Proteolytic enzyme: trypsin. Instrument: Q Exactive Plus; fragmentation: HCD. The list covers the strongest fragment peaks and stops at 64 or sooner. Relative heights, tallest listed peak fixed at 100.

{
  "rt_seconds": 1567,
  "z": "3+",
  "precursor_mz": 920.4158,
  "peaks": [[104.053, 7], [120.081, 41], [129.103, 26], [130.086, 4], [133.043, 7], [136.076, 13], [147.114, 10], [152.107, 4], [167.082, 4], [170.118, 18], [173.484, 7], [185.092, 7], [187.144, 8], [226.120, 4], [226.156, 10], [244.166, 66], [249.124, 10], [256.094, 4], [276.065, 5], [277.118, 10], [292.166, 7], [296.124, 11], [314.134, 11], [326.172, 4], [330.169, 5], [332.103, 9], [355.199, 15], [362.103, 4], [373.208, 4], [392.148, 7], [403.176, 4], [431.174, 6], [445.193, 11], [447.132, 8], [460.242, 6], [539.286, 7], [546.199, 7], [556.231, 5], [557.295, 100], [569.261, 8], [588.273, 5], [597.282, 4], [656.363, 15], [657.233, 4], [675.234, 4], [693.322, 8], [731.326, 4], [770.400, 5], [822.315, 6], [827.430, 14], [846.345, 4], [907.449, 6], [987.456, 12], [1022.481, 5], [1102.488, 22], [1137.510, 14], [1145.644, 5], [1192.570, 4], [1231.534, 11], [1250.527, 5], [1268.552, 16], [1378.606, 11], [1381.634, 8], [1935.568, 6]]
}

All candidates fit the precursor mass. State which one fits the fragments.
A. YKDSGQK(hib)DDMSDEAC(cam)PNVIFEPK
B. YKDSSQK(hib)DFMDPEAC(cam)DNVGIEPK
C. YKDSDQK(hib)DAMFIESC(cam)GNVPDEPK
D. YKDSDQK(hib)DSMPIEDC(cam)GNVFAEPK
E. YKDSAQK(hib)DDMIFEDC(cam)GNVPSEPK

The answer is E, YKDSAQK(hib)DDMIFEDC(cam)GNVPSEPK.

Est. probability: 90%
Peak labels:
147.114,y1 +K
244.166,y2 +P
373.208,y3 +E
460.242,y4 +S
557.295,y5 +P
656.363,y6 +V
770.400,y7 +N
827.430,y8 +G
987.456,y9 +C(cam)
1102.488,y10 +D
1231.534,y11 +E
1378.606,y12 +F
292.166,b2 +YK
693.322,b6
907.449,b7 +K(hib)
1022.481,b8 +D
1137.510,b9 +D
569.261,b9(2+)
1268.552,b10 +M
1381.634,b11 +I
129.103,y1-18
130.086,y1-17
226.156,y2-18
355.199,y3-18
539.286,y5-18
1250.527,b10-18
167.082,internal PS-18
185.092,internal PS
249.124,internal FE-28
276.065,internal DC(cam)
277.118,internal FE
296.124,internal PSE-18
314.134,internal PSE
330.169,internal K(hib)D
332.103,internal C(cam)GN
362.103,internal DDM
392.148,internal FED
431.174,internal C(cam)GNV
445.193,internal K(hib)DD
447.132,internal DC(cam)GN
104.053,immonium M
120.081,immonium F
133.043,immonium C(cam)
136.076,immonium Y